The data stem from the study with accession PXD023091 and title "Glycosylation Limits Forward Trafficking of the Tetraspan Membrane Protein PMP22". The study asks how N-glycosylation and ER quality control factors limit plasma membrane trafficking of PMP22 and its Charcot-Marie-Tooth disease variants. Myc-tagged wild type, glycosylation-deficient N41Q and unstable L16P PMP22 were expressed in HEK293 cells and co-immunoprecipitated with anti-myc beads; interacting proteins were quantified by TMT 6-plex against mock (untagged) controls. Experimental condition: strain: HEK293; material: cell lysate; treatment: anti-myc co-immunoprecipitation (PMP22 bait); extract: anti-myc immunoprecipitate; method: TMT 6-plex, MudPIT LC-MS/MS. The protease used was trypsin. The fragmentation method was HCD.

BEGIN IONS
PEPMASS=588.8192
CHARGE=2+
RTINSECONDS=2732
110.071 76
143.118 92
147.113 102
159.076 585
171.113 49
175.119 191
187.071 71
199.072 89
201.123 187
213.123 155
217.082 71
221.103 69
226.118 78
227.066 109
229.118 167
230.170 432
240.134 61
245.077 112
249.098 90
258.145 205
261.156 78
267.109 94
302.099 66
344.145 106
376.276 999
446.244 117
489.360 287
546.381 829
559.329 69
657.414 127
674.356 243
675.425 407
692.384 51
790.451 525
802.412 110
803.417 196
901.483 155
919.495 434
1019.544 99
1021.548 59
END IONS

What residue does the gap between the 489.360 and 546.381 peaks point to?
The gap equals 57.021 and corresponds to glycine (G), which has a residue mass of 57.021.

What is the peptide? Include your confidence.
SAVEDEGLK[+229.1629], probability 99%

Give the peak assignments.
376.276 y1; 489.360 y2; 546.381 y3; 675.425 y4; 790.451 y5; 919.495 y6; 159.076 b2; 258.145 b3; 657.414 y4-H2O; 901.483 y6-H2O; 240.134 b3-H2O; 143.118 internal AV-CO; 171.113 internal AV; 187.071 internal EG; 201.123 internal VE-CO; 217.082 internal ED-CO; 227.066 internal ED-H2O; 229.118 internal VE; 245.077 internal ED; 302.099 internal DEG; 344.145 internal VED; 230.170 intact tag

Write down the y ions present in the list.
y1, y2, y3, y4, y5 and y6.

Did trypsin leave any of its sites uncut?
Count: 0.

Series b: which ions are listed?
b2 and b3.

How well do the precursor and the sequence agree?
Since the calculated m/z is 588.8191, the error works out to +0.1 ppm.